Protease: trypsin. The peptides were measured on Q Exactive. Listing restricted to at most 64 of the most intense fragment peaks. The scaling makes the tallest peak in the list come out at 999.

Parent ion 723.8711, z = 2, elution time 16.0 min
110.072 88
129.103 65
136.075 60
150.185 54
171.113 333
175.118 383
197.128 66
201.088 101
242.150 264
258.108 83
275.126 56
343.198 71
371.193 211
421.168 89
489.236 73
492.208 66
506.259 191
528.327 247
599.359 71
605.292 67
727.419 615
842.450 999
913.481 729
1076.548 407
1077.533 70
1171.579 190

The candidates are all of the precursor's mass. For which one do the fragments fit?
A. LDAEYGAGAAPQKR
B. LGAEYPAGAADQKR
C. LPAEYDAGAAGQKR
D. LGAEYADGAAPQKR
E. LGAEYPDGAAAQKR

Final answer: D, LGAEYADGAAPQKR.

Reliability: 0.99
Marked peaks:
m/z 136.075: imm Y
m/z 171.113: b2+
m/z 175.118: y1+
m/z 201.088: internal AE
m/z 242.150: b3+
m/z 258.108: internal GAE
m/z 343.198: a4+
m/z 371.193: b4+
m/z 421.168: internal GAEY
m/z 528.327: y4+
m/z 599.359: y5+
m/z 605.292: b6+
m/z 727.419: y7+
m/z 842.450: y8+
m/z 913.481: y9+
m/z 1076.548: y10+